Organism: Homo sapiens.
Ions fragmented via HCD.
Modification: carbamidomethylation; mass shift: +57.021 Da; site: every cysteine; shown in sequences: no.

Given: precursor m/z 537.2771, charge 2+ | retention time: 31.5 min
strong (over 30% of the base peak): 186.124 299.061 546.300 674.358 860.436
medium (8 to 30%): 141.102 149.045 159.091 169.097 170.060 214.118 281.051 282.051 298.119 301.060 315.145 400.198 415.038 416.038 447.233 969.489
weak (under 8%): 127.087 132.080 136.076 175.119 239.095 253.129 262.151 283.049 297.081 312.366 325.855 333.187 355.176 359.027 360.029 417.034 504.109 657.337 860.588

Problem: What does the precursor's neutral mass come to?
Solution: 1072.540 Da, where the mass equals 2 times (m/z − 1.00728).

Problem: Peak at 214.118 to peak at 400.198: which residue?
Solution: Taking the difference yields 186.080, in agreement with tryptophan (W), residue mass 186.079.

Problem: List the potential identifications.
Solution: NVWQVNASR - secure, 99%

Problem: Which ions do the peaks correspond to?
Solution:
175.119: y1
262.151: y2
333.187: y3
447.233: y4
546.300: y5
674.358: y6
860.436: y7
214.118: b2
400.198: b3
657.337: y6-NH3
186.124: a2
315.145: internal-WQ
159.091: immonium W

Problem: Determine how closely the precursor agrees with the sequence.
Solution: Computed m/z 537.2780, giving -1.6 ppm error.

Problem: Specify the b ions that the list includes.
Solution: b2 and b3.

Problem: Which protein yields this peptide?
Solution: DNA replication licensing factor MCM7 (MCM7, P33993), residues 705 to 713.

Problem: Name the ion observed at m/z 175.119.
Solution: You are looking at y1 at m/z 175.119, which corresponds to the last residue (R), charge 1+.